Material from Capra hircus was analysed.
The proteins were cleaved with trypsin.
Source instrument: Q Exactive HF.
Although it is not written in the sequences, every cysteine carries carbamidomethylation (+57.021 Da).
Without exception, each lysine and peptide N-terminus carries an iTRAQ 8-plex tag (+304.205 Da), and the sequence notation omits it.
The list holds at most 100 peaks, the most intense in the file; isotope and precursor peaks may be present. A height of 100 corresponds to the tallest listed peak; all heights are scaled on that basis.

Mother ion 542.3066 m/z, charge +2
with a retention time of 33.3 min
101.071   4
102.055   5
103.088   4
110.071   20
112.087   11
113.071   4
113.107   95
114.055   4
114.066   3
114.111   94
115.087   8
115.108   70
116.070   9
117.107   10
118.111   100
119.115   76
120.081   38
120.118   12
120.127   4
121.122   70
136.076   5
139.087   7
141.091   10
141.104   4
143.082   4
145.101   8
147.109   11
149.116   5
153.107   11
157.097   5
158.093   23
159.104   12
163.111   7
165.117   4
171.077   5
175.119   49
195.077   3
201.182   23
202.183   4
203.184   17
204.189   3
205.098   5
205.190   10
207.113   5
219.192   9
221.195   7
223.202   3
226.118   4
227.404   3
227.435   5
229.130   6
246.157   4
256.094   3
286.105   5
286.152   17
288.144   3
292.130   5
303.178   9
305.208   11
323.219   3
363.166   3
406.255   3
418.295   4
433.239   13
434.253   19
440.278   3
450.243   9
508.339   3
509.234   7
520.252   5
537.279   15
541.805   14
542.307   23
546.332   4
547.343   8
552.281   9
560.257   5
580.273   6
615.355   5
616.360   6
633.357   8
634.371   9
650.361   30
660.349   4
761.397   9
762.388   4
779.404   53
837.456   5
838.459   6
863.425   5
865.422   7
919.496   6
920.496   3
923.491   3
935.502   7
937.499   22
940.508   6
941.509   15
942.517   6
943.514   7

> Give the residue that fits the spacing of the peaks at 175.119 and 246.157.
The spacing comes out at 71.038. That corresponds to alanine (A), residue mass 71.037.

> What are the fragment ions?
- y1, 175.119
- y2, 246.157
- y3, 303.178
- y4, 450.243
- y5, 537.279
- y6, 650.361
- b1, 434.253
- b2, 547.343
- b3, 634.371
- b5, 838.459
- y1-NH3, 158.093
- y2-NH3, 229.130
- y3-NH3, 286.152
- y5-NH3, 520.252
- b3-H2O, 616.360
- a1, 406.255
- precursor++, 542.307
- int SFG, 292.130
- int SFGA, 363.166
- immonium E, 102.055
- immonium R-NH3, 112.087
- reporter, 113.107
- reporter, 114.111
- reporter, 115.108
- reporter, 117.107
- reporter, 118.111
- reporter, 119.115
- reporter, 120.118
- reporter, 121.122

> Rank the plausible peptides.
  ELSFGAR 99%

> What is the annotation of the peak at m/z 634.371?
The peak at m/z 634.371 is the ion b3, which here means the first 3 residues (ELS), charge 1+.

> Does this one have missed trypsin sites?
The peptide contains none.

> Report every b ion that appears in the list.
b1, b2, b3 and b5.

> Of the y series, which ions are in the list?
y1, y2, y3, y4, y5 and y6.